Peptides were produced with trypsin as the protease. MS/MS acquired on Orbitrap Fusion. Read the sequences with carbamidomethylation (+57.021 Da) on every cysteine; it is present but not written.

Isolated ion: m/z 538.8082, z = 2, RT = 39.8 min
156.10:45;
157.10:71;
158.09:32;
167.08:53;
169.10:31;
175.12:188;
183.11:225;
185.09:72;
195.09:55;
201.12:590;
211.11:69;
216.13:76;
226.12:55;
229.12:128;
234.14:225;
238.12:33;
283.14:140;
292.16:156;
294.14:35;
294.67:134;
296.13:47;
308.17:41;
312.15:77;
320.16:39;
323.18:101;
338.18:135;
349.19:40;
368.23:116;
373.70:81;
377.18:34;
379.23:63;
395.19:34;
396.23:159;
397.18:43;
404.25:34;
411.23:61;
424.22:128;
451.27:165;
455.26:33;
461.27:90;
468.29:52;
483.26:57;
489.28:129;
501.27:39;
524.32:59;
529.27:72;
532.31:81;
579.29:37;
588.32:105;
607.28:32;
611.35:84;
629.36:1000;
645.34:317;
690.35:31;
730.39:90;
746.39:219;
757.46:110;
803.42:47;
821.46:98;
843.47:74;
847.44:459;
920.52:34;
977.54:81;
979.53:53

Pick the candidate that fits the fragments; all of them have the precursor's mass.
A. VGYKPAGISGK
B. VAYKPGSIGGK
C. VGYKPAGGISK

The peptide is VGYKPAGGISK (C).

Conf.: firm, 99%
Marked peaks:
ion	m/z
b2	157.10
y2-H2O	216.13
PAG internal	226.12
y2	234.14
PAGG internal	283.14
a3	292.16
b3	320.16
GYK internal	349.19
y8²⁺	379.23
PAGGI internal	396.23
y4	404.25
y5	461.27
PAGGIS internal	483.26
y10²⁺	489.28
y6	532.31
y7-H2O	611.35
y7	629.36
b8	730.39
y8	757.46
b9	843.47
y9	920.52
y10	977.54
Looks chimeric with: EVTTGHIYR, charge 2, m/z 538.28; its peaks: y1 175.12, b2 229.12, y2 338.18, y3 451.27, y4 588.32, y5 645.34, y6 746.39, y7 847.44